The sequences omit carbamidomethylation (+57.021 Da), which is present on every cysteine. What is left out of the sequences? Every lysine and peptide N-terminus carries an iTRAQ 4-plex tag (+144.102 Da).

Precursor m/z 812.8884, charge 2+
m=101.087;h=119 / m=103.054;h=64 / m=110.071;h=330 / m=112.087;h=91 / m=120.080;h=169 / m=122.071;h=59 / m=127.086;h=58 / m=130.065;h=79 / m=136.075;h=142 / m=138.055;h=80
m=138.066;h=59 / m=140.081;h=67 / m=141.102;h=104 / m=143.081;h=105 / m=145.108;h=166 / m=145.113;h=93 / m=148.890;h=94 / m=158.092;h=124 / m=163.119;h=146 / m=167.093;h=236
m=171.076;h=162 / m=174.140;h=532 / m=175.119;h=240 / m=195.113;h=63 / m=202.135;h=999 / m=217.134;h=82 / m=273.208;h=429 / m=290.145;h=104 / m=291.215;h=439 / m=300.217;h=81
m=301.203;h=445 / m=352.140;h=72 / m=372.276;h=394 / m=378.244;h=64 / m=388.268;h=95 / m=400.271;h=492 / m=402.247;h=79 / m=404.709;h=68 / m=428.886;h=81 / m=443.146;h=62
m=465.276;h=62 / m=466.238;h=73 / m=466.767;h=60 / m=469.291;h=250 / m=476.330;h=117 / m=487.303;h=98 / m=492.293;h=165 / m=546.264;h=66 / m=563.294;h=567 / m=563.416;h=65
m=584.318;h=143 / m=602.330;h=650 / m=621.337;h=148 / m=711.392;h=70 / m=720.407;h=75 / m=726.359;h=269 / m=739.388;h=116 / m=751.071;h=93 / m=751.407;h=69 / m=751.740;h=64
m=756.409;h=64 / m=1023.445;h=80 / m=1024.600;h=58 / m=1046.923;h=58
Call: GVVSDHCYPFSGR
Assignment confidence: near certain
Formula: C68[13C]3H105N20[15N]O21S; Matched intensity: 50%; Bonds covered: 9 of 12; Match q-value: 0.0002; From protein: Tubulointerstitial nephritis antigen-like (TINAGL1, Q9GZM7); Position in protein: 286-298; Protein's organism: Homo sapiens; Precursor neutral mass: 1623.762 Da
Interpreted peaks:
m=101.087;h=119 "?" / m=103.054;h=64 "?" / m=110.071;h=330 "Imm-H" / m=112.087;h=91 "Imm-R-NH3" / m=120.080;h=169 "Imm-F" / m=122.071;h=59 "?" / m=127.086;h=58 "?" / m=130.065;h=79 "?" / m=136.075;h=142 "Imm-Y" / m=138.055;h=80 "?"
m=138.066;h=59 "?" / m=140.081;h=67 "?" / m=141.102;h=104 "?" / m=143.081;h=105 "?" / m=145.108;h=166 "tag ion" / m=145.113;h=93 "?" / m=148.890;h=94 "?" / m=158.092;h=124 "y1-NH3" / m=163.119;h=146 "?" / m=167.093;h=236 "?"
m=171.076;h=162 "?" / m=174.140;h=532 "?" / m=175.119;h=240 "y1" / m=195.113;h=63 "?" / m=202.135;h=999 "?" / m=217.134;h=82 "?" / m=273.208;h=429 "a2" / m=290.145;h=104 "?" / m=291.215;h=439 "?" / m=300.217;h=81 "?"
m=301.203;h=445 "b2" / m=352.140;h=72 "?" / m=372.276;h=394 "a3" / m=378.244;h=64 "?" / m=388.268;h=95 "?" / m=400.271;h=492 "b3" / m=402.247;h=79 "?" / m=404.709;h=68 "?" / m=428.886;h=81 "?" / m=443.146;h=62 "?"
m=465.276;h=62 "?" / m=466.238;h=73 "y4" / m=466.767;h=60 "?" / m=469.291;h=250 "b4-H2O" / m=476.330;h=117 "?" / m=487.303;h=98 "b4" / m=492.293;h=165 "?" / m=546.264;h=66 "y5-NH3" / m=563.294;h=567 "y5" / m=563.416;h=65 "?"
m=584.318;h=143 "b5-H2O" / m=602.330;h=650 "b5" / m=621.337;h=148 "?" / m=711.392;h=70 "a6" / m=720.407;h=75 "?" / m=726.359;h=269 "y6" / m=739.388;h=116 "b6" / m=751.071;h=93 "?" / m=751.407;h=69 "?" / m=751.740;h=64 "?"
m=756.409;h=64 "?" / m=1023.445;h=80 "y8" / m=1024.600;h=58 "?" / m=1046.923;h=58 "?"

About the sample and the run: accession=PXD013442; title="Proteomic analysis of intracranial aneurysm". The sample was prepared from Homo sapiens. Conditions of this sample: material: brain vessel tissue; groups in itraq mix: control and three intracranial aneurysm subgroups (pooled). Digestion of the proteins employed trypsin. Acquisition details: instrument LTQ Orbitrap, fragmentation HCD.